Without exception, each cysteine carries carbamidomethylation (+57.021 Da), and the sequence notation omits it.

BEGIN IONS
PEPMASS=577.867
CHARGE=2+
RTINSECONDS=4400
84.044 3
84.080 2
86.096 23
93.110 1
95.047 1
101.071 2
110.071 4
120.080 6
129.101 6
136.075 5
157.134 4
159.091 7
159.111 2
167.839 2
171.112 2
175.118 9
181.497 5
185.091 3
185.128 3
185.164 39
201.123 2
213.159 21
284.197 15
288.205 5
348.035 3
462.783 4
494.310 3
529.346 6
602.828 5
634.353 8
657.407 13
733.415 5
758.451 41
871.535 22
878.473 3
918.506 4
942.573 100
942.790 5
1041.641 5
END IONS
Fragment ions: 175.118 = y1, 288.205 = y2, 529.346 = y4, 657.407 = y5, 758.451 = y6, 871.535 = y7, 942.573 = y8, 1041.641 = y9, 213.159 = b2, 284.197 = b3, 462.783 = y8-H2O²⁺, 185.164 = a2, 157.134 = AL-CO internal, 171.112 = VA internal, 185.128 = AL internal, 84.044 = imm. Q-NH3, 86.096 = imm. L/I, 101.071 = imm. Q
Shortlist:
* LVALTQQLLR [99%]
Chemical formula: C52H95N15O14; Theoretical neutral mass: 1153.7183 Da; Share of listed intensity explained: 79%; Bond coverage: 8 of 9; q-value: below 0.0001; Source protein: Golgi SNARE, putative (TGME49_223620, A0A125YTL1); Protein positions: 65-74; Protein's organism: Toxoplasma gondii; Neutral mass: 1153.719 Da; Residues whose order the peaks leave open: Q7-L8

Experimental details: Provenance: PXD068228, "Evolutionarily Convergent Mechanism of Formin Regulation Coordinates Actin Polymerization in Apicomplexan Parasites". Sample source (organism): Toxoplasma gondii ME49. Experimental condition: strain: ME49; extract: in-gel tryptic digest. Proteins were cut into peptides with trypsin. The data come from Orbitrap Eclipse.